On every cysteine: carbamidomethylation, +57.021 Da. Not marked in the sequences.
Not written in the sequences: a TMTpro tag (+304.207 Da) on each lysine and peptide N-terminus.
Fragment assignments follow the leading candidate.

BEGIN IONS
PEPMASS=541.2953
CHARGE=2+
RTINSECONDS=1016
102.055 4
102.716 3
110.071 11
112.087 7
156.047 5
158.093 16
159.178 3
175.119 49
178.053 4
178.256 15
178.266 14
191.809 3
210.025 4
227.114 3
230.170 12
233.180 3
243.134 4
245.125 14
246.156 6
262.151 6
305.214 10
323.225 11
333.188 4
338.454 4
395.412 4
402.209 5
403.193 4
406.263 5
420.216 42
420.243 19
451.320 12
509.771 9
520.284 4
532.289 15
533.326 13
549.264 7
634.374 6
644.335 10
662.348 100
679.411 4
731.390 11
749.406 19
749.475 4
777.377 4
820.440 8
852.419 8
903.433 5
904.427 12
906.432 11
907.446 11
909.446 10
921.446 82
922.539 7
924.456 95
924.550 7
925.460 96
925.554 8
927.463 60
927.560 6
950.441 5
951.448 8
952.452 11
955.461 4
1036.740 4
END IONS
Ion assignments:
imm E 102.055
imm R-NH3 112.087
y1-NH3 158.093
y1 175.119
y2-NH3 245.125
y2 262.151
cleaved tag 305.214
y3 333.188
y4-H2O 402.209
y4-NH3 403.193
b1 420.243
p-H2O²⁺ 532.289
b2 533.326
y5 549.264
a3 634.374
y6-H2O 644.335
y6 662.348
b4-H2O 731.390
b4 749.406
b5 820.440
Proposed sequence: DLESASR (99%)
Modified residues: only the fixed ones
Elemental formula: C38[13C]7H77N11[15N]2O17
Error: +2.3 ppm
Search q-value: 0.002
Species: Mus musculus
Measured neutral mass: 1080.576 Da
Residues the ladder does not order: E3-S4

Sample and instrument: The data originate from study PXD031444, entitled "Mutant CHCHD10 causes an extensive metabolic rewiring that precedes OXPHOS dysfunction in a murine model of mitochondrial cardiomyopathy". Organism(s): Mus musculus. Sample conditions: material: heart. For digestion, trypsin was used. Peptides were fragmented with HCD and the spectra were recorded on Orbitrap Fusion Lumos.